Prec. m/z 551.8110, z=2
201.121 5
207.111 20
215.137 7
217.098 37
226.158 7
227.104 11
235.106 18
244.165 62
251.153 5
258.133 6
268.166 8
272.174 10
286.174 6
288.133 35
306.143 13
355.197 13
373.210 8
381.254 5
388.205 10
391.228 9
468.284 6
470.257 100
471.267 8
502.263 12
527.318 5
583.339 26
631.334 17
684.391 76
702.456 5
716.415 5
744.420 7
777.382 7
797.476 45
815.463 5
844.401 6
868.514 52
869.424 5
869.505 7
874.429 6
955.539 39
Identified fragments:
ion	m/z
y2	244.165
y3	373.210
y4	470.257
y5	583.339
y6	684.391
y7	797.476
y8	868.514
y9	955.539
b2	235.106
b3	306.143
y3-H2O	355.197
b2-H2O	217.098
b3-H2O	288.133
b5-H2O	502.263
a2	207.111
LT internal	215.137
PE internal	227.104
ALT-H2O internal	268.166
ALT internal	286.174
Best match: FSALTIPEPK
P(correct): 99%
Precursor mass error: +0.4 ppm
Explained intensity: 80%

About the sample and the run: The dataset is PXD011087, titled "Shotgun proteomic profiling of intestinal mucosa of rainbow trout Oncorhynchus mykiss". The sample material stems from Oncorhynchus mykiss. Proteolytic enzyme: trypsin. The instrument used was TripleTOF 5600.